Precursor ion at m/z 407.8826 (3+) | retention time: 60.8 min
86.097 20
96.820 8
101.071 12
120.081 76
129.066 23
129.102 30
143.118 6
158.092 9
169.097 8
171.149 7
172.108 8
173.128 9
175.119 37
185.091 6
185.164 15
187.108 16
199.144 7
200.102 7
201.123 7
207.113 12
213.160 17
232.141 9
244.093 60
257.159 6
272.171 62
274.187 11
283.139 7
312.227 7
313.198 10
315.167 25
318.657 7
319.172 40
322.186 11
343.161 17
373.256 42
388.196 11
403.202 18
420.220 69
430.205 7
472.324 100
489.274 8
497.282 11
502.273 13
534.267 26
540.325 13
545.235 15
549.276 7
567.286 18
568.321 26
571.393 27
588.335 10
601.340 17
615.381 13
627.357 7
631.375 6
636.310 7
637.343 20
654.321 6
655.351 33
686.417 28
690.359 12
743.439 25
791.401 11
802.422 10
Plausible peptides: {"GVRPSASFTSGR": "99%"}
Formula: C51H84N18O17
Precursor mass error: -0.2 ppm
Explained intensity: 37%
Bonds covered: 8 of 11
Neutral mass: 1220.626 Da
Residues whose order the peaks leave open: G1-R3, P4-S5
Peak identities:
86.097 20 ?
96.820 8 ?
101.071 12 ?
120.081 76 F immonium
129.066 23 ?
129.102 30 a2
143.118 6 ?
158.092 9 y1-NH3
169.097 8 ?
171.149 7 ?
172.108 8 ?
173.128 9 ?
175.119 37 y1
185.091 6 ?
185.164 15 ?
187.108 16 ?
199.144 7 ?
200.102 7 ?
201.123 7 ?
207.113 12 ?
213.160 17 ?
232.141 9 y2
244.093 60 ?
257.159 6 ?
272.171 62 ?
274.187 11 ?
283.139 7 ?
312.227 7 ?
313.198 10 b3
315.167 25 ?
318.657 7 y6-H2O++
319.172 40 y3
322.186 11 ?
343.161 17 int. PSAS
373.256 42 ?
388.196 11 ?
403.202 18 ?
420.220 69 y4
430.205 7 ?
472.324 100 ?
489.274 8 ?
497.282 11 b5
502.273 13 ?
534.267 26 ?
540.325 13 a6
545.235 15 ?
549.276 7 y5-H2O
567.286 18 y5
568.321 26 b6
571.393 27 ?
588.335 10 ?
601.340 17 ?
615.381 13 ?
627.357 7 a7
631.375 6 ?
636.310 7 y6-H2O
637.343 20 b7-H2O
654.321 6 y6
655.351 33 b7
686.417 28 ?
690.359 12 ?
743.439 25 ?
791.401 11 ?
802.422 10 b8

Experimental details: Sample details: organism: Synechococcus; treatment: uninfected. The protein sample was treated with trypsin for digestion. Mass spectrometer: Q Exactive. Fragmentation method: HCD.